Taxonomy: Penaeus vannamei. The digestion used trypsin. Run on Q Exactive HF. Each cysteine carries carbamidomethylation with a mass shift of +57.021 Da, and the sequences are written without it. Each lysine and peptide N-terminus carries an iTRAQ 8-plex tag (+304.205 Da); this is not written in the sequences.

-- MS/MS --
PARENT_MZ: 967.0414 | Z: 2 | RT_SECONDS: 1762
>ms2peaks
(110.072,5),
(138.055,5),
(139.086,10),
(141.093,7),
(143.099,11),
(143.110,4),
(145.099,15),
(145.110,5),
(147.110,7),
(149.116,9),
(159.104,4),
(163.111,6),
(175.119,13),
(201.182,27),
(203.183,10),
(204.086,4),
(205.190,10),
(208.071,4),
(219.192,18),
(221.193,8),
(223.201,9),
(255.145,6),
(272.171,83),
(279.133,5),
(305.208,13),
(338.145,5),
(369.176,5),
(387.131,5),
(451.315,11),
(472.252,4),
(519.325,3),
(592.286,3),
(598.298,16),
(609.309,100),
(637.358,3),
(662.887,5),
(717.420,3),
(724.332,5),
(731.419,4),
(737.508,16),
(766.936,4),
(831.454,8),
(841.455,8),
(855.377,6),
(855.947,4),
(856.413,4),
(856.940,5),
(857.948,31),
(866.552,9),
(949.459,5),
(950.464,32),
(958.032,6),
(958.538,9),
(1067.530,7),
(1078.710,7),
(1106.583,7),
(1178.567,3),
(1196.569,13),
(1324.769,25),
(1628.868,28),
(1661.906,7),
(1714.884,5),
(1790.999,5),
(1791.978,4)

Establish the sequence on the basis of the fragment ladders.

Precursor record: m/z 967.0414 | charge 2+ | neutral mass 1932.068 Da.

y series, read from the C-terminus, starting from water plus a proton (19.018):
y1 175.119: +156.101 = R
y2 272.171: +97.052 = P
y4 472.252: +200.081 = possibly A + E
y5 609.309: +137.057 = H
y6 724.332: +115.023 = D
y7 855.377: +131.045 = M
y9 1067.530: +212.153 = possibly L/I + V
y10 1196.569: +129.039 = E
What remains between the final y ion and the whole peptide (MH+)? 736.51 = K(+304.21) with the terminal +304.21

b fragments, read from the N-terminus, starting with one proton (1.007):
b1 737.508: +736.501 = K(+304.21) with the terminal +304.21
b2 866.552: +129.044 = E
b4 1078.710: +212.158 = possibly L/I + V
b6 1324.769: +246.059 = possibly D + M
b 1661.906: +337.137 = a stretch that the mass alone does not identify
Step from the final b ion to the whole peptide (MH+ - H2O): 253.16 = possibly P + R

What the steps support is KE[212.158]MDH[200.081]PR; they leave the rest open.

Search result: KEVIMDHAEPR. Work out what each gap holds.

212.158 Da is VI, whose residues add up to 212.152.
200.081 Da is AE, whose residues add up to 200.080.
The whole peptide comes to 1932.071 Da, against 1932.068 measured.

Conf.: almost certain
Labelled peaks:
110.072	H immonium
175.119	y1
255.145	y2-NH3
272.171	y2
338.145	internal HAE
472.252	y4
592.286	y5-NH3
609.309	y5
662.887	b6++
724.332	y6
731.419	b7++
737.508	b1
766.936	b8++
831.454	b9++
855.377	y7
866.552	b2
958.032	parent-H2O++
958.538	parent-NH3++
1067.530	y9
1078.710	b4
1178.567	y10-H2O
1196.569	y10
1324.769	b6
1661.906	b9